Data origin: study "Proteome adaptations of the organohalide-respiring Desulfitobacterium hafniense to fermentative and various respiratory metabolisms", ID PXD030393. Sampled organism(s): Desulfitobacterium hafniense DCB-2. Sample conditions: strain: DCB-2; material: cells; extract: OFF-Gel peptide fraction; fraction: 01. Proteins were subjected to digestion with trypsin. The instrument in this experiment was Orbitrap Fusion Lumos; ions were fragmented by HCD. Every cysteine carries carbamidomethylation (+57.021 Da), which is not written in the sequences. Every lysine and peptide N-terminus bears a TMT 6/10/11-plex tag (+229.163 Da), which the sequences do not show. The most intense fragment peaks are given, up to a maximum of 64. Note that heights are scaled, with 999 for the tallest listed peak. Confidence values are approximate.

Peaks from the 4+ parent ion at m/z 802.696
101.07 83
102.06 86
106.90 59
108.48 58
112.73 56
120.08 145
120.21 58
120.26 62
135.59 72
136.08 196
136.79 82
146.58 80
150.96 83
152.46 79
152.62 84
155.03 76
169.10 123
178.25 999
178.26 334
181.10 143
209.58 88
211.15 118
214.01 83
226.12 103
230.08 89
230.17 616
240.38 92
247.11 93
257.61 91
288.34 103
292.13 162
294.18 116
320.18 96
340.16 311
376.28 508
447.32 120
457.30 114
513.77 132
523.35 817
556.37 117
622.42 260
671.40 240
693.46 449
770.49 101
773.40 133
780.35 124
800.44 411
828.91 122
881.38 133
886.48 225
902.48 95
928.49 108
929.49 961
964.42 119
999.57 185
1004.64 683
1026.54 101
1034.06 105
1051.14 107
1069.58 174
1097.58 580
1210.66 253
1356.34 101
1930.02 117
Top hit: LNVDEEPAIAGQYQVM(ox)SIPTLAVFK
Posterior probability: 0.99
Formula: C140[13C]8H237N31[15N]2O43S
Theoretical neutral mass: 3206.7303 Da
Share of listed intensity explained: 58%
Precursor neutral mass: 3206.755 Da
Assignments:
| m/z | ion |
|---|---|
| 376.28 | y1 |
| 523.35 | y2 |
| 622.42 | y3 |
| 693.46 | y4 |
| 1004.64 | y7 |
| 999.57 | y16(2+) |
| 457.30 | b2 |
| 556.37 | b3 |
| 671.40 | b4 |
| 800.44 | b5 |
| 929.49 | b6 |
| 1026.54 | b7 |
| 1097.58 | b8 |
| 1210.66 | b9 |
| 1069.58 | a8 |
| 169.10 | internal PA |
| 211.15 | internal IP |
| 247.11 | internal VM(ox) |
| 292.13 | internal QY |
| 101.07 | imm. Q |
| 102.06 | imm. E |
| 120.08 | imm. F |
| 136.08 | imm. Y |
| 230.17 | tag ion |